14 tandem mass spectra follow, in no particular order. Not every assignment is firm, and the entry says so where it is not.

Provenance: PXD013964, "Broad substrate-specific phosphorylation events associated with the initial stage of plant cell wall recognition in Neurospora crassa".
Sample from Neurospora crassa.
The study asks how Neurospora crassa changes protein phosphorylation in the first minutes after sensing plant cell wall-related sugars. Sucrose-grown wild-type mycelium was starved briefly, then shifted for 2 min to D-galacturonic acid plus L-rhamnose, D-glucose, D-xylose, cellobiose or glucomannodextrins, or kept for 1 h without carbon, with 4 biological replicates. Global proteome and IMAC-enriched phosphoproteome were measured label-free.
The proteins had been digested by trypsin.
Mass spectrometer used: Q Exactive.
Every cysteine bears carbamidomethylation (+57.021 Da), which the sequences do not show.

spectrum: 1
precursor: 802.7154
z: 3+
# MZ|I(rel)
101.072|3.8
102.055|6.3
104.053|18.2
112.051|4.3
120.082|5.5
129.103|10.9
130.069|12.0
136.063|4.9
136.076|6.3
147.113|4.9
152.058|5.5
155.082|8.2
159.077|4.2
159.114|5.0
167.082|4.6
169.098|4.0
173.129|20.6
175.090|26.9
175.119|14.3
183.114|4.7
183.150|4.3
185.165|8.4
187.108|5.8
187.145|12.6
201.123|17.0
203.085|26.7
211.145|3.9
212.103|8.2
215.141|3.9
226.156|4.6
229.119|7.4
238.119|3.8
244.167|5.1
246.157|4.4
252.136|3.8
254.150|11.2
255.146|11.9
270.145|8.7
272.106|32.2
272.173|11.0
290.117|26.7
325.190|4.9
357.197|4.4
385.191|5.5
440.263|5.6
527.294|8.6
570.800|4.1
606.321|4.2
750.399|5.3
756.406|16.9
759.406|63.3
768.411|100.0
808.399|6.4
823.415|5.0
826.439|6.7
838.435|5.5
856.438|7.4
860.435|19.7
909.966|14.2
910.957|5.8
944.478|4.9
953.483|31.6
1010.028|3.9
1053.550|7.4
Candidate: MASLSVS[Phospho]DPNLAQRPMTSPAPR (almost certain, 98%)
Mods: phosphorylation on S7
Monoisotopic mass: 2405.1233 Da
Precursor mass error: +0.5 ppm
Observed mass: 2405.124 Da
Annotated peaks:
101.07 → immonium Q
104.05 → immonium M
159.08 → internal-AS
159.11 → internal-SV-CO
169.10 → internal-PA
173.13 → internal-SL-CO
175.09 → a(2)
175.12 → y(1)
183.11 → internal-SL-H2O
187.11 → internal-SV
201.12 → internal-SL
203.09 → b(2)
212.10 → internal-PN
255.15 → y(2)-NH3
272.11 → b(3)-H2O
272.17 → y(2)
290.12 → b(3)
325.19 → internal-PNL
385.19 → b(4)-H2O
440.26 → y(4)
527.29 → y(5)
570.80 → y(10)²⁺
606.32 → y(11)²⁺
759.41 → y(14)-H2O²⁺
768.41 → y(14)²⁺
856.44 → y(8)
860.44 → y(16)-H3PO4²⁺
909.97 → y(17)-H3PO4²⁺
953.48 → y(18)-H3PO4²⁺
1010.03 → y(19)-H3PO4²⁺
1053.55 → y(20)-H3PO4²⁺

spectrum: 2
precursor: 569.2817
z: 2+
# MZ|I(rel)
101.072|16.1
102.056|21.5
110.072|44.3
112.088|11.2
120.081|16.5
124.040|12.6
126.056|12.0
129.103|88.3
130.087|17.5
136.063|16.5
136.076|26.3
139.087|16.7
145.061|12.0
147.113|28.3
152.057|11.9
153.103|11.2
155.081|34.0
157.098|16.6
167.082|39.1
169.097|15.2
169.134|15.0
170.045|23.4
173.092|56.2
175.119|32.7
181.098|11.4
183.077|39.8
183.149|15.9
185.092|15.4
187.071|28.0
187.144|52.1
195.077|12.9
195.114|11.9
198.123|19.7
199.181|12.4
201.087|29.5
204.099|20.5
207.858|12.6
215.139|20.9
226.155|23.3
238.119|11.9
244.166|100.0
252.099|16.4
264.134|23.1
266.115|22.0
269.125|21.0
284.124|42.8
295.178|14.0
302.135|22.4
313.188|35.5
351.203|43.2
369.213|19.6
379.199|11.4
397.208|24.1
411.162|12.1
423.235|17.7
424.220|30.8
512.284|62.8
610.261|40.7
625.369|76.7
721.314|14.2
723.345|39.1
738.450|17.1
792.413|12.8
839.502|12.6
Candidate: EATLLAQS[Phospho]PK (almost certain, 99%)
Mods: phosphorylation on S8
Monoisotopic mass: 1136.5479 Da
Precursor mass error: +0.9 ppm
Observed mass: 1136.549 Da
Annotated peaks:
101.07 → immonium Q
102.06 → a(1)
129.10 → y(1)-H2O
130.09 → y(1)-NH3
147.11 → y(1)
173.09 → a(2)
183.08 → b(2)-H2O
187.14 → internal-TL-CO
201.09 → b(2)
215.14 → internal-TL
226.16 → y(2)-H2O
244.17 → y(2)
284.12 → b(3)-H2O
302.14 → b(3)
313.19 → y(3)-H3PO4
397.21 → b(4)-H2O
411.16 → y(3)
512.28 → y(5)-H3PO4
610.26 → y(5)
625.37 → y(6)-H3PO4
723.35 → y(6)
738.45 → y(7)-H3PO4
839.50 → y(8)-H3PO4

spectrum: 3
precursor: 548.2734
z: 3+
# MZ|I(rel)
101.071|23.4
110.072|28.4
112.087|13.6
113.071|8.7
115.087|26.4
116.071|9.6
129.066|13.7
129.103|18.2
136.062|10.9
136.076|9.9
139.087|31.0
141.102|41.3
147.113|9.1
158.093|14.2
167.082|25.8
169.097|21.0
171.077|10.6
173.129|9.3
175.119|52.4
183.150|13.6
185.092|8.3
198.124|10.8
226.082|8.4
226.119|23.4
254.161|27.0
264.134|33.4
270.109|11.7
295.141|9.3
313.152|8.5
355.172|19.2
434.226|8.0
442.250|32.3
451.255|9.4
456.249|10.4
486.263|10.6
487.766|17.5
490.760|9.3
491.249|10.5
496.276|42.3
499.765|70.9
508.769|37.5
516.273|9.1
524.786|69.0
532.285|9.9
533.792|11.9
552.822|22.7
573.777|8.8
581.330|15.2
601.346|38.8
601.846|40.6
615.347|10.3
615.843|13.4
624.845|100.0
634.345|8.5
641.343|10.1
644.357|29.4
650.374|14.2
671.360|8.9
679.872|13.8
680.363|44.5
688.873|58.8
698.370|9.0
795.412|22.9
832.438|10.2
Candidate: APQSIPRPPS[Phospho]AQASR (highly likely, 95%)
Mods: phosphorylation on S10
Monoisotopic mass: 1641.7988 Da
Precursor mass error: -0.3 ppm
Observed mass: 1641.798 Da
Annotated peaks:
101.07 → immonium Q
112.09 → immonium R-NH3
141.10 → a(2)
158.09 → y(1)-NH3
169.10 → b(2)
175.12 → y(1)
295.14 → internal-PQS-H2O
313.15 → internal-PQS
524.79 → y(10)-H3PO4²⁺
532.29 → y(5)
573.78 → y(10)²⁺
581.33 → y(11)-H3PO4²⁺
624.85 → y(12)-H3PO4²⁺
688.87 → y(13)-H3PO4²⁺
698.37 → y(7)-H3PO4
795.41 → y(8)-H3PO4

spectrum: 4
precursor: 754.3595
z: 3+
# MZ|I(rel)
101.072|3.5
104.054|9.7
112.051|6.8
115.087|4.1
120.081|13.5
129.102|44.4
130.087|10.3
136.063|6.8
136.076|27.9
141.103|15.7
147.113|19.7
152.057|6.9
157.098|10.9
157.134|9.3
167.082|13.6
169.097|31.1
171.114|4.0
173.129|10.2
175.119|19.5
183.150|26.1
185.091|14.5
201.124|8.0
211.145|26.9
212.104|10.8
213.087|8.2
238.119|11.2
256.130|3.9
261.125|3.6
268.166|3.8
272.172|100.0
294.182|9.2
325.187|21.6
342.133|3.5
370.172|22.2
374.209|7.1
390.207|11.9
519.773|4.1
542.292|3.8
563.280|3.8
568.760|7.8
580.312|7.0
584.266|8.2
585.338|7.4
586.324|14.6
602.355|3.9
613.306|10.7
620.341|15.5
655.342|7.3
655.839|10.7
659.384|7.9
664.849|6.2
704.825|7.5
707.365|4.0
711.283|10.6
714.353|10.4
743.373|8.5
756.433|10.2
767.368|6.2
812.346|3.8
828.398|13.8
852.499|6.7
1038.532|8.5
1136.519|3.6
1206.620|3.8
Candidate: VDPSANPLYPAPLNTGGSGT[Phospho]PR (more likely than not, 70%) / VDPSANPLYPAPLNTGGS[Phospho]GTPR (less likely, 20%)
Observed mass: 2260.057 Da
Annotated peaks under the best match:
136.08 → immonium Y
175.12 → y(1)
238.12 → internal-PSA-H2O
256.13 → internal-PSA
272.17 → y(2)
325.19 → internal-NPL
370.17 → internal-PSAN
374.21 → internal-PLY
519.77 → y(11)-H3PO4²⁺
568.76 → y(11)²⁺
580.31 → internal-PSANPL
584.27 → b(6)
613.31 → y(7)-H3PO4
711.28 → y(7)
714.35 → y(8)-H3PO4
828.40 → y(9)-H3PO4
1038.53 → y(11)-H3PO4
1136.52 → y(11)
1206.62 → y(13)-H3PO4

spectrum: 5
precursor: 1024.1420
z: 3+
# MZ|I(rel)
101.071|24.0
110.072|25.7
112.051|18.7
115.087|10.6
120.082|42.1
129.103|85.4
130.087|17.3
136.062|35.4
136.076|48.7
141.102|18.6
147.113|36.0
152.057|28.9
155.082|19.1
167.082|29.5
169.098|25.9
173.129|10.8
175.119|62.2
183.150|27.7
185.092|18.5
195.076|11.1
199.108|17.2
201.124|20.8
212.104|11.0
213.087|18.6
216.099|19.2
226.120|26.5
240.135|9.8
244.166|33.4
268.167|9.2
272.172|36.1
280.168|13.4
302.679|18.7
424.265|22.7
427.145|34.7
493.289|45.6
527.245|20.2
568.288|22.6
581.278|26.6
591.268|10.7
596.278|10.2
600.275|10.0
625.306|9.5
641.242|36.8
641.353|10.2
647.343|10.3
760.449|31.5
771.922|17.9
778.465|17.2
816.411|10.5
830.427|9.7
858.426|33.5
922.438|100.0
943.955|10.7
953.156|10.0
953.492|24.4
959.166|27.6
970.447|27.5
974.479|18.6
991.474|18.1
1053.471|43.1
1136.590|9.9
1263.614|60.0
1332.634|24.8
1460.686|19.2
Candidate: GPLRS[Phospho]PGLPDTNVKQS[Phospho]PIMPTQGYSNR (highly likely, 90%)
Mods: phosphorylation on S5 and phosphorylation on S16
Monoisotopic mass: 3069.4144 Da
Precursor mass error: -3.3 ppm
Observed mass: 3069.404 Da
Annotated peaks:
101.07 → immonium Q
136.08 → immonium Y
155.08 → b(2)
175.12 → y(1)
268.17 → b(3)
424.27 → b(4)
493.29 → b(5)-H3PO4
527.25 → y(9)²⁺
591.27 → b(5)
596.28 → y(5)
760.45 → b(8)-H3PO4
771.92 → b(15)-H3PO4²⁺
830.43 → a(8)
858.43 → b(8)
922.44 → y(8)
991.47 → precursor-H3PO4³⁺
1053.47 → y(9)
1263.61 → y(11)
1332.63 → y(12)-H3PO4
1460.69 → y(13)-H3PO4

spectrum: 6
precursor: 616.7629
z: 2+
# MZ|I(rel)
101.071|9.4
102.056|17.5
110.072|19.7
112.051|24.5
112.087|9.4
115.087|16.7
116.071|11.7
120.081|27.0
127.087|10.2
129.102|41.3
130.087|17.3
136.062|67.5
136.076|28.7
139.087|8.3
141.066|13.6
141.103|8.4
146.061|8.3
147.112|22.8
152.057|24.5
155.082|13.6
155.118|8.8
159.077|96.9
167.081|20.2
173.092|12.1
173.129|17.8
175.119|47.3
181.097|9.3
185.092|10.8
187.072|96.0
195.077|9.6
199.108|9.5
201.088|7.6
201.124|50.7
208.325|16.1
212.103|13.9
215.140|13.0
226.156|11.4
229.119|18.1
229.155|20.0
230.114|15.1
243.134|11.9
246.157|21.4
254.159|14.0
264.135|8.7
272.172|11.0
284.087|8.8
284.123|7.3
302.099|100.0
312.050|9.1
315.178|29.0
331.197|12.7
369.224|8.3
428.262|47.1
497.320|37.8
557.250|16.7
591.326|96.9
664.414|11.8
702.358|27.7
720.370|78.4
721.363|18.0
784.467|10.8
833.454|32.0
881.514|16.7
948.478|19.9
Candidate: DADLEYIS[Phospho]AR (almost certain, 99%)
Mods: phosphorylation on S8
Monoisotopic mass: 1231.5122 Da
Precursor mass error: -0.8 ppm
Observed mass: 1231.511 Da
Annotated peaks:
102.06 → immonium E
112.09 → immonium R-NH3
136.08 → immonium Y
159.08 → a(2)
175.12 → y(1)
187.07 → b(2)
201.12 → internal-DL-CO
215.14 → internal-LE-CO
229.12 → internal-DL
243.13 → internal-LE
246.16 → y(2)
284.09 → b(3)-H2O
302.10 → b(3)
315.18 → y(3)-H3PO4
428.26 → y(4)-H3PO4
591.33 → y(5)-H3PO4
720.37 → y(6)-H3PO4
833.45 → y(7)-H3PO4
948.48 → y(8)-H3PO4

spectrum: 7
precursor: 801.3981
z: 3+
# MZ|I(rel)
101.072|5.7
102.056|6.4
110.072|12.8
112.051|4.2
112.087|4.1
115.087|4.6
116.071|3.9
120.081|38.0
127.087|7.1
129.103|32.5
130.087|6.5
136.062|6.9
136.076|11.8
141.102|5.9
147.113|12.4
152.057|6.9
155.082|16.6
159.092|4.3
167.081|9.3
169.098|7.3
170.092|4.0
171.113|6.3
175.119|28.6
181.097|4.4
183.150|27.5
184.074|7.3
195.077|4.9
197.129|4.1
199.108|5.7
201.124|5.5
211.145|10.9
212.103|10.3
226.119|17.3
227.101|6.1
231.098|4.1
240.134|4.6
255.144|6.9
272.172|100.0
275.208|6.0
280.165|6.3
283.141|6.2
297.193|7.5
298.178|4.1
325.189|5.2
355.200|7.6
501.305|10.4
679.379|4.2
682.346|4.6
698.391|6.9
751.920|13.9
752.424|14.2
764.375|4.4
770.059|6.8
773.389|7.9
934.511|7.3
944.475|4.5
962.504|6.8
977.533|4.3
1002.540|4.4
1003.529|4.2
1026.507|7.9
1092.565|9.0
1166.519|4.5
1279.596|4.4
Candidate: TPRPGAVM[Oxidation]AEPS[Phospho]PMASILLDPR (about even, 55%) / TPRPGAVM[Oxidation]AEPSPMAS[Phospho]ILLDPR (less likely, 30%)
Observed mass: 2401.172 Da
Annotated peaks under the best match:
102.06 → immonium E
112.09 → immonium R-NH3
171.11 → a(2)
175.12 → y(1)
181.10 → b(2)-H2O
199.11 → b(2)
226.12 → internal-PGA
255.14 → b(5)²⁺
272.17 → y(2)
298.18 → y(5)-H2O²⁺
325.19 → internal-PGAV
679.38 → b(7)
962.50 → b(10)-CH4SO
1026.51 → b(10)
1279.60 → y(11)

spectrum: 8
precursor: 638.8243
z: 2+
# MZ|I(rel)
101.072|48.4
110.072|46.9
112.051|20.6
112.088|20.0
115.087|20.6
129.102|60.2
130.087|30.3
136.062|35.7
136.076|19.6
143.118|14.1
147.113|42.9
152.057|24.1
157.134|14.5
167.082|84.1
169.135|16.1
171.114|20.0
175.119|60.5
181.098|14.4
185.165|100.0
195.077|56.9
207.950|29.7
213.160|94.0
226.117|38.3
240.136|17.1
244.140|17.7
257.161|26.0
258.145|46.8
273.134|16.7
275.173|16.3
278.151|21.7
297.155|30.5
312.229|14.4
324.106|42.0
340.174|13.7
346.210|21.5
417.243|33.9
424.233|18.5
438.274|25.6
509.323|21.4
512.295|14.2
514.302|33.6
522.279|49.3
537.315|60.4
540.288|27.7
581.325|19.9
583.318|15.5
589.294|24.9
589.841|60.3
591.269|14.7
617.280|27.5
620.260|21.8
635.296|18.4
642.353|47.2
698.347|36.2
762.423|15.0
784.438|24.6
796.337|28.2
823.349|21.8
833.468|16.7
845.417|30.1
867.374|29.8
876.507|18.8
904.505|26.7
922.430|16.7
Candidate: RS[Phospho]PTIPQAAQK (about even, 60%) / RSPT[Phospho]IPQAAQK (about even, 40%)
Observed mass: 1275.634 Da
Annotated peaks under the best match:
101.07 → immonium Q
112.09 → immonium R-NH3
129.10 → y(1)-H2O
130.09 → y(1)-NH3
147.11 → y(1)
257.16 → y(2)-H2O
258.15 → y(2)-NH3
275.17 → y(2)
297.16 → internal-PQA
324.11 → b(2)
346.21 → y(3)
417.24 → y(4)
424.23 → b(4)-H3PO4
537.32 → b(5)-H3PO4
589.84 → precursor-H3PO4²⁺
617.28 → b(5)-H2O
635.30 → b(5)
642.35 → y(6)
762.42 → b(7)-H3PO4
833.47 → b(8)-H3PO4
904.51 → b(9)-H3PO4

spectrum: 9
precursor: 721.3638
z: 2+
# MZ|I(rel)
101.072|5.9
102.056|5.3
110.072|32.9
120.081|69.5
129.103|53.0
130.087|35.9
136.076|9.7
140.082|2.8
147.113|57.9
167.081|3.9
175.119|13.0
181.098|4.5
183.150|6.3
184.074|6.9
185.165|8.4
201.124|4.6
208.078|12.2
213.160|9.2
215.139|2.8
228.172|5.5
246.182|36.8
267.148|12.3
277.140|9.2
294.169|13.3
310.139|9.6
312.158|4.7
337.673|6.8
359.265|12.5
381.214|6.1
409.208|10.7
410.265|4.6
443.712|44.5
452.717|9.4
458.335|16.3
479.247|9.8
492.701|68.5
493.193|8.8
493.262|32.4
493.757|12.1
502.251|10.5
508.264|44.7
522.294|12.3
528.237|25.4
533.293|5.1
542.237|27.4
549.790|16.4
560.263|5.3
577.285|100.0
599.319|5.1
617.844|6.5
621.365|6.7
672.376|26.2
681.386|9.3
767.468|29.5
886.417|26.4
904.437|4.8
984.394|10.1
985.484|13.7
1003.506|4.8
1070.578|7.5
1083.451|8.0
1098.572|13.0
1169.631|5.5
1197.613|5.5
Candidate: HRVDS[Phospho]PPDVLVK (almost certain, 99%)
Mods: phosphorylation on S5
Monoisotopic mass: 1440.7126 Da
Precursor mass error: +0.3 ppm
Observed mass: 1440.713 Da
Annotated peaks:
110.07 → immonium H
129.10 → y(1)-H2O
130.09 → y(1)-NH3
147.11 → y(1)
185.17 → internal-VL-CO
213.16 → internal-VL
228.17 → y(2)-H2O
246.18 → y(2)
277.14 → b(2)-NH3
294.17 → b(2)
310.14 → internal-PPD
312.16 → internal-PDV
337.67 → b(6)-H3PO4²⁺
359.27 → y(3)
409.21 → internal-PPDV
443.71 → b(8)-H3PO4²⁺
458.34 → y(4)
492.70 → b(8)²⁺
508.26 → b(4)
522.29 → internal-PPDVL
542.24 → b(9)²⁺
549.79 → b(10)-H3PO4²⁺
577.29 → b(5)-H3PO4
599.32 → b(11)-H3PO4²⁺
621.37 → internal-PPDVLV
672.38 → precursor-H3PO4²⁺
767.47 → y(7)
886.42 → b(8)-H3PO4
984.39 → b(8)
985.48 → b(9)-H3PO4
1098.57 → b(10)-H3PO4

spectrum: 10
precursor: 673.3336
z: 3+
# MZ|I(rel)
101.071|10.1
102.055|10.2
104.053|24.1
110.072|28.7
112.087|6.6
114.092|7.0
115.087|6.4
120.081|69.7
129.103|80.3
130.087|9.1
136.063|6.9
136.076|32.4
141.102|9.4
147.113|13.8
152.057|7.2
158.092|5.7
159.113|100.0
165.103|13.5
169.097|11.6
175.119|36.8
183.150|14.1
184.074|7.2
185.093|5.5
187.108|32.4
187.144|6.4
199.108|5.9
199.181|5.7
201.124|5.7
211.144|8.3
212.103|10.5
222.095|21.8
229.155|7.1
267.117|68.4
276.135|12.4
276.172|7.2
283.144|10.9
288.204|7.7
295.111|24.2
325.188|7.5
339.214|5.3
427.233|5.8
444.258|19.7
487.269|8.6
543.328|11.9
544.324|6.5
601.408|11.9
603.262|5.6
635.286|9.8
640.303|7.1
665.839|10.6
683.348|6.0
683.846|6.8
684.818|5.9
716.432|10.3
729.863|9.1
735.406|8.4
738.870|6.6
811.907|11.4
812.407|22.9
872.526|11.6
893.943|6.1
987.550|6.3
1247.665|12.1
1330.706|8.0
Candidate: SVAGFKT[Phospho]PYDGVDTVLIR (highly likely, 85%)
Mods: phosphorylation on T7
Monoisotopic mass: 2016.9922 Da
Precursor mass error: -6.5 ppm
Observed mass: 2016.979 Da
Annotated peaks:
112.09 → immonium R-NH3
120.08 → immonium F
136.08 → immonium Y
158.09 → y(1)-NH3
159.11 → a(2)
169.10 → b(2)-H2O
175.12 → y(1)
187.11 → b(2)
276.14 → internal-AGF
288.20 → y(2)
601.41 → y(5)
716.43 → y(6)
872.53 → y(8)
987.55 → y(9)
1247.67 → y(11)
1330.71 → y(12)-H3PO4

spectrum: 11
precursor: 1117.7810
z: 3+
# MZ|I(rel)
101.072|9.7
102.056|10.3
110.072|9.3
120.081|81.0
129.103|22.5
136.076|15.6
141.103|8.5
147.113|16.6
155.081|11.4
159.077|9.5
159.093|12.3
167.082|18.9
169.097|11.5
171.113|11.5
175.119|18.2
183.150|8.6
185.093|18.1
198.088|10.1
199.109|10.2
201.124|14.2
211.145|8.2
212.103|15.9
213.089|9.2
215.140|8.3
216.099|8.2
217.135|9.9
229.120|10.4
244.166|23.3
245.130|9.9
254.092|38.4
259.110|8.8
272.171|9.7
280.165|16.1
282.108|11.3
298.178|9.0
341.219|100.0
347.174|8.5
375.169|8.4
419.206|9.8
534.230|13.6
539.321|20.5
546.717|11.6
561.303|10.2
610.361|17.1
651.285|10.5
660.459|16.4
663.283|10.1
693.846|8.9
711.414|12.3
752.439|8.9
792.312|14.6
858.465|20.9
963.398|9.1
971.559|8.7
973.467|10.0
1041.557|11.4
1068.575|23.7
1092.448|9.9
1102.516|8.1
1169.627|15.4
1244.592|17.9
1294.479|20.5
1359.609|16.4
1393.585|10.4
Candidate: RFDDEEGNESDVLDSWDAAEDS[Phospho]EVEREK (highly likely, 90%)
Mods: phosphorylation on S22
Monoisotopic mass: 3350.3372 Da
Precursor mass error: -4.8 ppm
Observed mass: 3350.321 Da
Annotated peaks:
102.06 → immonium E
120.08 → immonium F
129.10 → y(1)-H2O
147.11 → y(1)
159.09 → immonium W
259.11 → b(4)-NH3²⁺
419.21 → b(3)
534.23 → b(4)
546.72 → b(9)²⁺
561.30 → y(4)
663.28 → b(5)
792.31 → b(6)
963.40 → b(8)
973.47 → y(8)-H3PO4
1102.52 → y(9)-H3PO4
1244.59 → y(11)-H3PO4
1294.48 → b(11)
1359.61 → y(12)-H3PO4

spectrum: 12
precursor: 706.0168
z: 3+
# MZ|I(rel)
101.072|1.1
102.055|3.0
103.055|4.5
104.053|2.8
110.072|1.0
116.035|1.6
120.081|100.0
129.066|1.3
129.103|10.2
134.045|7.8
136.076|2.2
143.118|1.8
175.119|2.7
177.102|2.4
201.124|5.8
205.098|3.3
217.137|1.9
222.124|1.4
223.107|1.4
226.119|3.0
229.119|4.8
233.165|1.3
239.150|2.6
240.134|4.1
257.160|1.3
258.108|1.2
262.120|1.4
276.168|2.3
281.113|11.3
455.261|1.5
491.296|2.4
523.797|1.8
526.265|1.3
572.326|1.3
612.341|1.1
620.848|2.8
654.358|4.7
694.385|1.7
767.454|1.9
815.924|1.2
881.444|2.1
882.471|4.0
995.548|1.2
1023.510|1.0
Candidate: KQPQLS[Phospho]ETEIDIYTSRK (about even, 55%) / KQPQLSET[Phospho]EIDIYTSRK (less likely, 35%)
Observed mass: 2115.029 Da
Annotated peaks under the best match:
101.07 → immonium Q
102.06 → immonium E
120.08 → b(2)-H2O²⁺
129.10 → y(1)-H2O
136.08 → immonium Y
201.12 → internal-ID-CO
226.12 → internal-QP
229.12 → internal-ID
239.15 → b(2)-H2O
240.13 → b(2)-NH3
257.16 → b(2)
491.30 → y(4)
654.36 → y(5)
767.45 → y(6)
881.44 → y(15)-H3PO4²⁺
882.47 → y(7)
995.55 → y(8)
1023.51 → b(9)-H3PO4

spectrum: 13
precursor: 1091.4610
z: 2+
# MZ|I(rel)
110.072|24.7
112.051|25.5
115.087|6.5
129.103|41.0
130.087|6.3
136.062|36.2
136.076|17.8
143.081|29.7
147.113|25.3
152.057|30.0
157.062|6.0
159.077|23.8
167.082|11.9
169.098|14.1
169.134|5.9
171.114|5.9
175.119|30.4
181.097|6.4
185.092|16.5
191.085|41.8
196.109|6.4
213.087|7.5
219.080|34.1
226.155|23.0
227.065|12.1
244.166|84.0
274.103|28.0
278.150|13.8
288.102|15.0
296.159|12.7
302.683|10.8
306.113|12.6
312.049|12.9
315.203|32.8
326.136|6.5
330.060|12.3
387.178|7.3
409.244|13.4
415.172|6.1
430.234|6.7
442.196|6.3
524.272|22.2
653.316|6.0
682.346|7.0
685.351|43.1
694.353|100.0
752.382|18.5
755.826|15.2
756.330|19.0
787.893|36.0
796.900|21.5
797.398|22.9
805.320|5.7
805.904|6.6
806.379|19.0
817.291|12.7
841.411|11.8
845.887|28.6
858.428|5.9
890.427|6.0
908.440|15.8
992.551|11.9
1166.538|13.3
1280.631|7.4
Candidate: SMSADPPTIDEVSS[Phospho]PSADAPK (more likely than not, 65%) / SMSADPPTIDEVS[Phospho]SPSADAPK (less likely, 25%)
Observed mass: 2180.907 Da
Annotated peaks under the best match:
129.10 → y(1)-H2O
130.09 → y(1)-NH3
147.11 → y(1)
191.09 → a(2)
219.08 → b(2)
226.16 → y(2)-H2O
244.17 → y(2)
274.10 → internal-SAD
278.15 → internal-PPT-H2O
288.10 → b(3)-H2O
296.16 → internal-PPT
306.11 → b(3)
315.20 → y(3)
409.24 → internal-PPTI
430.23 → y(4)
442.20 → internal-PSADA
524.27 → internal-PPTID
653.32 → internal-PPTIDE
685.35 → y(7)
796.90 → y(16)-H3PO4²⁺
797.40 → y(16)-H3PO4²⁺ isotope
841.41 → y(9)-H3PO4
845.89 → y(16)²⁺

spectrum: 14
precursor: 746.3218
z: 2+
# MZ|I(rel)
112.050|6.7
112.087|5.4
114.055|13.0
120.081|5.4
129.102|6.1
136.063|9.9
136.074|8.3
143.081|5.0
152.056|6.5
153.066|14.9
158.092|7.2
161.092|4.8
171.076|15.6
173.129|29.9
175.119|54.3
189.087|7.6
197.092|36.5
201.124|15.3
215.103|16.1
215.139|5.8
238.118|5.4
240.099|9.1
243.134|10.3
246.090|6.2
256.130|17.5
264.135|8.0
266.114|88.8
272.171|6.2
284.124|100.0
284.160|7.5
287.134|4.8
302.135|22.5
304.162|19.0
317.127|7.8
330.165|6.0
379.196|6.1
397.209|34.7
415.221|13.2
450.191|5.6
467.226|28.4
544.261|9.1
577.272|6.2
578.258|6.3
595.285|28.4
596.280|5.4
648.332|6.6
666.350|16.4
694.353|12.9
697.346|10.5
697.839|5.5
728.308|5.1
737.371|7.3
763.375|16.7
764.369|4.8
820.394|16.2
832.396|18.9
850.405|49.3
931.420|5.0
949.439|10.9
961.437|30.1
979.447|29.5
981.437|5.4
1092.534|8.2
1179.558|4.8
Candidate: [Acetyl]-ATSLESS[Phospho]VQYER (highly likely, 90%) / [Acetyl]-ATSLES[Phospho]SVQYER (less likely, 5%)
Mods: acetylation on the N-terminus and phosphorylation on S7
Monoisotopic mass: 1490.6290 Da
Precursor mass error: +0.0 ppm
Observed mass: 1490.629 Da
Annotated peaks under the best match:
112.09 → immonium R-NH3
114.06 → b(1)
136.07 → immonium Y
158.09 → y(1)-NH3
161.09 → internal-TS-CO
171.08 → internal-TS-H2O
173.13 → internal-SL-CO
175.12 → y(1)
189.09 → internal-TS
197.09 → b(2)-H2O
201.12 → internal-SL
215.10 → b(2)
215.14 → internal-LE-CO
243.13 → internal-LE
284.12 → b(3)-H2O
287.13 → y(2)-NH3
302.14 → b(3)
304.16 → y(2)
330.17 → internal-SLE
397.21 → b(4)-H2O
415.22 → b(4)
467.23 → y(3)
544.26 → b(5)
577.27 → y(4)-H2O
578.26 → y(4)-NH3
595.29 → y(4)
694.35 → y(5)
763.38 → y(6)-H3PO4
850.41 → y(7)-H3PO4
979.45 → y(8)-H3PO4
1092.53 → y(9)-H3PO4
1179.56 → y(10)-H3PO4